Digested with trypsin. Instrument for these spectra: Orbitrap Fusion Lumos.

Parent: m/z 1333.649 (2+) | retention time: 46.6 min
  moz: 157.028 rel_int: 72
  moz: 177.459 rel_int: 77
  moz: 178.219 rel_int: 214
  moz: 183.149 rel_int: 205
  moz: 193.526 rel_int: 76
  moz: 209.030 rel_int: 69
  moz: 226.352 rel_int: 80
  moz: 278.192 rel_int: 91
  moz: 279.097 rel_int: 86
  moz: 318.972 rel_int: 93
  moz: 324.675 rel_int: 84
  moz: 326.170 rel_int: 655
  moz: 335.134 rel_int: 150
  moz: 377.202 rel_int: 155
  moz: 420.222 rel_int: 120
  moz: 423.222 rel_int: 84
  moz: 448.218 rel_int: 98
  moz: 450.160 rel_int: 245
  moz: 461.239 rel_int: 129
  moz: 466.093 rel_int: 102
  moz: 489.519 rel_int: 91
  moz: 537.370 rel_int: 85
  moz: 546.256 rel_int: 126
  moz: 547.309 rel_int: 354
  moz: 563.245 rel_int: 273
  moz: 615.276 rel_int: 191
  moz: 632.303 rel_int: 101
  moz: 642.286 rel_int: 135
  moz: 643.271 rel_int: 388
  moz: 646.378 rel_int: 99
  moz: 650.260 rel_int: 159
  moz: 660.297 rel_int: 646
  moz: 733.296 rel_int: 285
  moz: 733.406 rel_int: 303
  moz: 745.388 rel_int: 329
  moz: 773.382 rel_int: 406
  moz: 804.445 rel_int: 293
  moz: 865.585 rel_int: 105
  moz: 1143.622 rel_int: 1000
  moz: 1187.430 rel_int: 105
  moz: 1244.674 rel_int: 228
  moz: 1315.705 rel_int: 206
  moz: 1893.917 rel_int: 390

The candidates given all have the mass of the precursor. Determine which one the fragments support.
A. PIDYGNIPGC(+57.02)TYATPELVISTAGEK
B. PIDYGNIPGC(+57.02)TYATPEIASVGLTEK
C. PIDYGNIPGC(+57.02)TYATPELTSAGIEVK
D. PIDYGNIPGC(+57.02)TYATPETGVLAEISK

Best fit: B
b and y ions matched in the spectrum: 9 for A, 13 for B, 9 for C and 9 for D.

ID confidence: 99%
Peak labels: 1143.622: y11 | 326.170: b3 | 660.297: b6 | 773.382: b7 | 1893.917: y18 | 643.271: b6-NH3 | 547.309: y5 | 745.388: a7 | 733.406: y7 | 804.445: y8 | 450.160: int DYGN | 1244.674: y12 | 1315.705: y13 | 183.149: a2 | 650.260: int PGC(+57.02)TYA | 377.202: y3 | 335.134: int YGN | 642.286: b6-H2O | 546.256: b5 | 632.303: a6 | 646.378: y6 | 448.218: int YGNI | 279.097: int DY